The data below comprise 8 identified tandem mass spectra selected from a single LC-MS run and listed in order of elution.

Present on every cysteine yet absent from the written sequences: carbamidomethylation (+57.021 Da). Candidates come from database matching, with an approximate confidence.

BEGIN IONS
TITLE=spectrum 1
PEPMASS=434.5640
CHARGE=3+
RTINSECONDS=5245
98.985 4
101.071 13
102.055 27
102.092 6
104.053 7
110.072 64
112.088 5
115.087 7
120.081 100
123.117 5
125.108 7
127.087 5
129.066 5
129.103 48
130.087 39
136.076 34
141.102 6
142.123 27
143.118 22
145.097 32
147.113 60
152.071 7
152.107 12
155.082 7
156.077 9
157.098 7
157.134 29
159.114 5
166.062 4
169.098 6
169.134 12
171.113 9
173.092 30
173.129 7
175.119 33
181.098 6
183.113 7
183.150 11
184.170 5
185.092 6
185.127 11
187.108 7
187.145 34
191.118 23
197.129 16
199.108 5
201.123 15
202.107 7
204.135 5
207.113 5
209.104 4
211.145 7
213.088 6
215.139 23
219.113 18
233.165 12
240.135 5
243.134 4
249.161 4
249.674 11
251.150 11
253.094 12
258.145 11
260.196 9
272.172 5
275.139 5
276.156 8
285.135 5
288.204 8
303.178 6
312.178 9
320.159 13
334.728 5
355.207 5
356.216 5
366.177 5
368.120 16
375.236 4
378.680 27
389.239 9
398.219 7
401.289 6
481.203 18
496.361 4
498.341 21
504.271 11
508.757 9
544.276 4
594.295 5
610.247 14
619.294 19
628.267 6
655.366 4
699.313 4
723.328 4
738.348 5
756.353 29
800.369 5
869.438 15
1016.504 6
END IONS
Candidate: LTAFLHDDLEK
How sure: 0.99
Modifications: none | Theoretical neutral mass: 1300.6663 Da | From protein: Nuclear cap-binding protein subunit 1 (ncbp-1, O01763) | Position in protein: 53-63 | Measured neutral mass: 1300.670 Da
Assignments:
102.06 E immonium
110.07 H immonium
120.08 F immonium
129.10 y1-18
130.09 y1-17
147.11 y1
187.15 a2
197.13 b2-18
215.14 b2
258.15 y2-18
276.16 y2
320.16 internal-TAF
366.18 internal-LHD
368.12 internal-HDD
378.68 y6^2
389.24 y3
398.22 internal-FLH
481.20 internal-LHDD
504.27 y4
508.76 y8^2
544.28 y9^2
619.29 y5
738.35 y6-18
756.35 y6
869.44 y7
1016.50 y8

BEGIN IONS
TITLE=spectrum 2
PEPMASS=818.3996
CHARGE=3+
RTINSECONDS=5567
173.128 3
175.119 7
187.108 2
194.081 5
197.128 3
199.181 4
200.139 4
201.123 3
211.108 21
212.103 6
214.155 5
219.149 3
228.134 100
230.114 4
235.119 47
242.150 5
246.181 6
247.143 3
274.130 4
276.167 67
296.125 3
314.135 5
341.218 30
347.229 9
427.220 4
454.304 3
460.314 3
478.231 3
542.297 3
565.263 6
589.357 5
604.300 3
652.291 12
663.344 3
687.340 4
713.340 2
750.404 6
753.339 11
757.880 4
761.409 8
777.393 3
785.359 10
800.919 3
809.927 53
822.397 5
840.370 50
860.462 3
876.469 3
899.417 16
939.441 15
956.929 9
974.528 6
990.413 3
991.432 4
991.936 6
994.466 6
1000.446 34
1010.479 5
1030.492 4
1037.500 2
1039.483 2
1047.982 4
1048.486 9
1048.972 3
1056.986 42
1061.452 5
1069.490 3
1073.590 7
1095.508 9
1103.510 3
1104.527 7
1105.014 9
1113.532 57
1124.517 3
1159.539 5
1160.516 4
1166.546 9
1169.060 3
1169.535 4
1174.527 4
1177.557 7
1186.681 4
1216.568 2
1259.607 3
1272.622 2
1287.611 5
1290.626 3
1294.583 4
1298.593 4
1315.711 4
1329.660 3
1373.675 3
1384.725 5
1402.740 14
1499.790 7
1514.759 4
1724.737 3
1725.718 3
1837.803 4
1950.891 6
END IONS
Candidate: VQIISDLDRDSSNAVSTSSSDTR
How sure: 0.99
Modifications: none | Theoretical neutral mass: 2452.1678 Da | From protein: EGF-like domain-containing protein (kola-5, Q9XUF9) | Position in protein: 1405-1427 | Measured neutral mass: 2452.177 Da
Assignments:
173.13 internal-IS-28
175.12 y1
187.11 internal-VS
200.14 a2
201.12 internal-IS
211.11 b2-17
214.16 internal-QI-28
228.13 b2
242.15 internal-QI
274.13 y5-18^2
276.17 y2
341.22 b3
454.30 b4
478.23 y4
565.26 y5
652.29 y6
753.34 y7
757.88 b14^2
785.36 y15^2
840.37 y8
899.42 y17^2
939.44 y9
956.93 y18^2
991.43 y19-18^2
991.94 y19-17^2
1000.45 y19^2
1010.48 y10
1047.98 y20-18^2
1048.49 y20-17^2
1056.99 y20^2
1104.53 y21-18^2
1105.01 y21-17^2
1113.53 y21^2
1124.52 y11
1169.06 y22-17^2
1177.56 y22^2
1298.59 y13
1329.66 b12
1514.76 b14

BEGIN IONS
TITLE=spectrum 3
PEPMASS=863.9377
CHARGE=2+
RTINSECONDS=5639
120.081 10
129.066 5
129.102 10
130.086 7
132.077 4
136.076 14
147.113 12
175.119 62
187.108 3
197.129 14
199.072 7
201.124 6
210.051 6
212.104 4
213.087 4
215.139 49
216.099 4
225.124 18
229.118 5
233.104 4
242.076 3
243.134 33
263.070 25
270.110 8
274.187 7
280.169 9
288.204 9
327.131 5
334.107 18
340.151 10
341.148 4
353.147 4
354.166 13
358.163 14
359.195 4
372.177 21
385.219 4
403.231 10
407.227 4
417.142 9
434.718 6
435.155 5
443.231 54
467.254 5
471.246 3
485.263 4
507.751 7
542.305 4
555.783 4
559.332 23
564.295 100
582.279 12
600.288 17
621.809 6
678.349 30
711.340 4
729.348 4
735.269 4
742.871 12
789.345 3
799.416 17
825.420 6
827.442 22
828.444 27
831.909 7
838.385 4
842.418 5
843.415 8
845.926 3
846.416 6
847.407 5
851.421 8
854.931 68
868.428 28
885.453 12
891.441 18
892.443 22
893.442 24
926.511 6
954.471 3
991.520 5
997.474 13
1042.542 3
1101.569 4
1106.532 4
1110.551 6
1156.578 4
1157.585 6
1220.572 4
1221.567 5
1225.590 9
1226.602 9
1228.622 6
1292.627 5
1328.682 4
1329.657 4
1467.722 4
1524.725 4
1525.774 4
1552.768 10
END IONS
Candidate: EIELDIEPNDRVER
How sure: 0.99
Modifications: none | Theoretical neutral mass: 1725.8533 Da | From protein: Ubiquitin-like protein NEDD8 (ned-8, Q93725) | Position in protein: 12-25 | Measured neutral mass: 1725.861 Da
Assignments:
175.12 y1
201.12 internal-LD-28
212.10 internal-PN
215.14 a2
225.12 b2-18
229.12 internal-LD
243.13 b2
327.13 internal-PND
340.15 internal-ELD-18
341.15 internal-EPN
354.17 b3-18
358.16 internal-ELD
372.18 b3
385.22 y3-18
403.23 y3
434.72 y7-17^2
443.23 y7^2
467.25 b4-18
471.25 internal-IELD
485.26 b4
507.75 y8^2
542.31 y4-17
555.78 y9-17^2
559.33 y4
564.30 y9^2
582.28 b5-18
600.29 b5
621.81 y10^2
678.35 y11^2
711.34 internal-PNDRVE
742.87 y12^2
799.42 y13^2
842.42 b7
854.93 parent-18^2
868.43 y7-17
885.45 y7
997.47 y8-17
1110.55 y9-17
1225.59 y10-17
1226.60 y10-17 iso1
1467.72 y12-17

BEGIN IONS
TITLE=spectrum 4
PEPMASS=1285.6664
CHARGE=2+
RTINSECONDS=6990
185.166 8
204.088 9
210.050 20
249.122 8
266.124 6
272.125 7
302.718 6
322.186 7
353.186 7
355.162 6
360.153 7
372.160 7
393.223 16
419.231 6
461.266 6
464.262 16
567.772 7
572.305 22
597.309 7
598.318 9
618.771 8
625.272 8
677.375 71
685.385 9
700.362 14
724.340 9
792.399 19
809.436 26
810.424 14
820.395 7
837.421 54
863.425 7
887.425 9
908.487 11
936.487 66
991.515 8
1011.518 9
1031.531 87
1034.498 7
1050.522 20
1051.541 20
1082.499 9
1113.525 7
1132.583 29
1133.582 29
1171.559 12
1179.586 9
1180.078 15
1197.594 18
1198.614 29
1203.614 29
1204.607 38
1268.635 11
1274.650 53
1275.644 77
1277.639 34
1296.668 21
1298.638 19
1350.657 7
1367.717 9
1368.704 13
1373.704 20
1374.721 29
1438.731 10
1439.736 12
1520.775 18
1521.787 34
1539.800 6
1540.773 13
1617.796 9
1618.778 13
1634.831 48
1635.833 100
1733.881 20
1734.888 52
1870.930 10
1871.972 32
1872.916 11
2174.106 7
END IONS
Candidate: VISGSQQHVNFVAATPAADNVAAFR
How sure: 0.99
Modifications: none | Theoretical neutral mass: 2569.3037 Da | From protein: Cytochrome b-c1 complex subunit Rieske, mitochondrial (isp-1, O44512) | Position in protein: 14-38 | Measured neutral mass: 2569.318 Da
Assignments:
185.17 a2
266.12 internal-QH
322.19 y2
355.16 internal-PAAD
360.15 internal-SGSQ
393.22 y3
464.26 y4
572.31 b6
677.38 y6
700.36 b7
792.40 y7
810.42 b16-17^2
820.40 b8-17
837.42 b8
863.43 y8
936.49 b9
991.52 y19-17^2
1031.53 y10
1050.52 b10
1132.58 y11
1133.58 y11 iso1
1179.59 y23^2
1180.08 y23^2 iso1
1197.59 b11
1198.61 b24^2
1203.61 y12
1204.61 y12 iso1
1274.65 y13
1275.64 y13 iso1
1296.67 b12
1350.66 b13-17
1367.72 b13
1373.70 y14
1438.73 b14
1439.74 b14 iso1
1520.78 y15
1521.79 b15-18
1539.80 b15
1617.80 y16-17
1634.83 y16
1733.88 y17
1870.93 y18

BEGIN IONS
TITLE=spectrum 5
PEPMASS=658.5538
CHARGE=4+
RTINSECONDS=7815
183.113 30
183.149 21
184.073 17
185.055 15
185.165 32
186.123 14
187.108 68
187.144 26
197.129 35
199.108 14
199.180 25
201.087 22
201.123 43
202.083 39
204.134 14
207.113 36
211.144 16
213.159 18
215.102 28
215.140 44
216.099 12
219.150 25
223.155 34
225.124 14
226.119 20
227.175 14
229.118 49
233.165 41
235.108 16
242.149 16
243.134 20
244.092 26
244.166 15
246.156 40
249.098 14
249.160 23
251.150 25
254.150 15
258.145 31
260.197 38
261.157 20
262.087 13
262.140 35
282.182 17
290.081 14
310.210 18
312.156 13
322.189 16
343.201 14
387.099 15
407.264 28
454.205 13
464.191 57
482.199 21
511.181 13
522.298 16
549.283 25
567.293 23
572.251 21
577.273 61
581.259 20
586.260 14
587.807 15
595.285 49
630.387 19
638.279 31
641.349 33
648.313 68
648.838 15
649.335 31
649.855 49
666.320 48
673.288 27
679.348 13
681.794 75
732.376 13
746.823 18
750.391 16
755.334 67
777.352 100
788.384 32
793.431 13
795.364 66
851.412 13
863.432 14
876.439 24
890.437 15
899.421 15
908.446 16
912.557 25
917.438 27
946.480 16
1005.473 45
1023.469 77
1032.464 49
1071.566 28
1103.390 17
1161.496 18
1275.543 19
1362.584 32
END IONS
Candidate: ESQHLAELDVFSNEDEEHDFLK
How sure: 0.99
Modifications: none | Theoretical neutral mass: 2630.1773 Da | From protein: DRIM domain-containing protein (utp-20, Q19545) | Position in protein: 1546-1567 | Measured neutral mass: 2630.186 Da
Assignments:
184.07 internal-SN-18
187.11 internal-DV-28
201.09 internal-AE
201.12 internal-LD-28
202.08 internal-SN
204.13 y3^2
207.11 internal-FS-28
215.10 internal-DV
215.14 internal-EL-28
216.10 internal-SQ
223.16 internal-HL-28
225.12 internal-EL-18
229.12 internal-LD
233.17 internal-FL-28
235.11 internal-FS
243.13 internal-EL
244.09 internal-NE
251.15 internal-HL
260.20 y2
261.16 internal-FL
322.19 internal-HLA
407.26 y3
454.21 a4
464.19 b4-18
482.20 b4
511.18 internal-DEEH
522.30 y4
572.25 y9-18^2
577.27 b5-18
581.26 y9^2
595.29 b5
638.28 y10^2
641.35 y5-18
648.31 b6-18
666.32 b6
673.29 y11-17^2
681.79 y11^2
746.82 y12-17^2
755.33 y12^2
777.35 b7-18
788.38 y6
795.36 b7
890.44 b8-18
899.42 y7-18
908.45 b8
917.44 y7
1005.47 b9-18
1023.47 b9
1032.46 y8
1161.50 y9
1275.54 y10
1362.58 y11

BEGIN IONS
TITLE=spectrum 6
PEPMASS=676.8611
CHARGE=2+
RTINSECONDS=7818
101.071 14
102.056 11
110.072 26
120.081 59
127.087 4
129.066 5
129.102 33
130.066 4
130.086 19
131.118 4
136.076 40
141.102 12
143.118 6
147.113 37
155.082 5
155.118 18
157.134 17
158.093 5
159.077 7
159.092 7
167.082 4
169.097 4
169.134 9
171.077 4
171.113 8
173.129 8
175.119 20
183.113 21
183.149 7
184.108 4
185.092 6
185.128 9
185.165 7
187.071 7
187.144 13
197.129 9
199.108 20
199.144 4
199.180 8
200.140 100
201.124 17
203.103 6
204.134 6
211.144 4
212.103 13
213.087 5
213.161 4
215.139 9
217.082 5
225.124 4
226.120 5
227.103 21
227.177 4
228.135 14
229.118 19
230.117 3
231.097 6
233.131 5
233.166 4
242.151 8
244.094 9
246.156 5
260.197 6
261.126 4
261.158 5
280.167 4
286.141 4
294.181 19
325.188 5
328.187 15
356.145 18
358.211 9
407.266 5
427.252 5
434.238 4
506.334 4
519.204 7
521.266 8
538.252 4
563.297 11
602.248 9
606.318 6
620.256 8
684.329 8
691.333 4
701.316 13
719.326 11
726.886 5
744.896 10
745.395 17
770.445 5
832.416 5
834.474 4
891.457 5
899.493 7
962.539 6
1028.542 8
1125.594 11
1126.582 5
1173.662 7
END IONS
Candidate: NIPEEYTVIFK
How sure: 0.99
Modifications: none | Theoretical neutral mass: 1351.7024 Da | From protein: Phosphatidylinositol 3-kinase catalytic subunit type 3 (vps-34, Q9TXI7) | Position in protein: 637-647 | Measured neutral mass: 1351.708 Da
Assignments:
102.06 E immonium
120.08 F immonium
129.10 y1-18
130.09 y1-17
136.08 Y immonium
147.11 y1
200.14 a2
228.14 b2
294.18 y2
325.19 b3
356.15 internal-PEE
407.27 y3
506.33 y4
563.30 y9^2
620.26 internal-PEEYT
719.33 internal-PEEYTV
770.45 y6
899.49 y7
1028.54 y8
1125.59 y9

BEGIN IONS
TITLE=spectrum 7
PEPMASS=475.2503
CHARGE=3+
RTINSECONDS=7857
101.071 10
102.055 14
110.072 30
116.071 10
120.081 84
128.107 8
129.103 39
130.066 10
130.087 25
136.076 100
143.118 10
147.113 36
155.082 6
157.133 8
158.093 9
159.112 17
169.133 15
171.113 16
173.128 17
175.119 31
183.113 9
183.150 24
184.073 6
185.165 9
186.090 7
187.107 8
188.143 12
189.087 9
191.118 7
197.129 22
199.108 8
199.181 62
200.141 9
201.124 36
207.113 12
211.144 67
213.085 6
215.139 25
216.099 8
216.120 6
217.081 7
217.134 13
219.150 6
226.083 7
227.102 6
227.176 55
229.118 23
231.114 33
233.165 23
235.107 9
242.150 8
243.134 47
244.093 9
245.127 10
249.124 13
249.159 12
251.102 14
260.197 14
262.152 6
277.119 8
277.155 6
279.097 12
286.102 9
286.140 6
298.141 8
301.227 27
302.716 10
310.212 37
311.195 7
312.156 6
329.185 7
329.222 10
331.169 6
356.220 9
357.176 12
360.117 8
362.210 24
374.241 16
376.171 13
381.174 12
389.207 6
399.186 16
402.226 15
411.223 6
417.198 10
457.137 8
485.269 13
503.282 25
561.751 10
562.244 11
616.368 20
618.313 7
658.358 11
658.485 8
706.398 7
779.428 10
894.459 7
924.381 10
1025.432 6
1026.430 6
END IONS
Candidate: IDSTIDYLENLK
How sure: 0.99
Modifications: none | Theoretical neutral mass: 1422.7242 Da | From protein: Perilipin-1 homolog (plin-1, A8WHP8) | Position in protein: 336-347 | Measured neutral mass: 1422.729 Da
Assignments:
102.06 E immonium
129.10 y1-18
130.09 y1-17
136.08 Y immonium
147.11 y1
201.12 a2
229.12 b2
260.20 y2
298.14 b3-18
357.18 internal-LEN
374.24 y3
399.19 b4-18
417.20 b4
485.27 y4-18
503.28 y4
616.37 y5
779.43 y6
894.46 y7

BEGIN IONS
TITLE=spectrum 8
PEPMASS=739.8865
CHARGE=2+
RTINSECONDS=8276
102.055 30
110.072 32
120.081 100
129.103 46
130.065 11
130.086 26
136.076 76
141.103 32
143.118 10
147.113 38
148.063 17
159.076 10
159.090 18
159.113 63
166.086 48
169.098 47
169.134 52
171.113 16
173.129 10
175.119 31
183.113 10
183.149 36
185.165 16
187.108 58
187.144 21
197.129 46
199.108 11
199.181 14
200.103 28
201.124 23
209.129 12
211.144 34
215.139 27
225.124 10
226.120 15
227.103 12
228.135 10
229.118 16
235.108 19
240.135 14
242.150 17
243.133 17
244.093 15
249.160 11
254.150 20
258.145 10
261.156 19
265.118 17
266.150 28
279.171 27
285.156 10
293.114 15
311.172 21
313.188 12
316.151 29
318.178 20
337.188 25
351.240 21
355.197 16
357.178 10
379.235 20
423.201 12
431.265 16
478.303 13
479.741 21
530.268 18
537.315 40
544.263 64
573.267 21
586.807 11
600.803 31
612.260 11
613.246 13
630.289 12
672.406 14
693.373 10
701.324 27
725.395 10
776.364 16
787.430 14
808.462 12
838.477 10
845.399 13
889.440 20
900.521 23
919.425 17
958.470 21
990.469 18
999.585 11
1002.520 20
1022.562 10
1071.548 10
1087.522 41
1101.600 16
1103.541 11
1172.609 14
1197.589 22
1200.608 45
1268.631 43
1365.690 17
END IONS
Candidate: LPAGNYRGELELF
How sure: 0.99
Modifications: none | Theoretical neutral mass: 1477.7565 Da | From protein: Cyclin-dependent kinase 1 (cdk-1, P34556) | Position in protein: 320-332 | Measured neutral mass: 1477.758 Da
Assignments:
102.06 E immonium
120.08 F immonium
136.08 Y immonium
166.09 y1
183.15 a2
211.14 b2
226.12 internal-PAG
279.17 y2
479.74 b9^2
600.80 b11^2
958.47 b9
1071.55 b10
1172.61 a11
1197.59 y10
1200.61 b11
1268.63 y11
1365.69 y12

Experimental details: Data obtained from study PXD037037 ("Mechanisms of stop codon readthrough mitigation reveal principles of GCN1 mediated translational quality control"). The study covers Caenorhabditis elegans and Homo sapiens. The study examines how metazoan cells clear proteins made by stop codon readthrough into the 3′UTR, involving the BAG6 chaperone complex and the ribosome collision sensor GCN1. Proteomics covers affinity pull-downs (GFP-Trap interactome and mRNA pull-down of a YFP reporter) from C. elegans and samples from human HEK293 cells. The sample was digested using trypsin. Fragmentation was carried out by HCD, with Q Exactive HF as the instrument.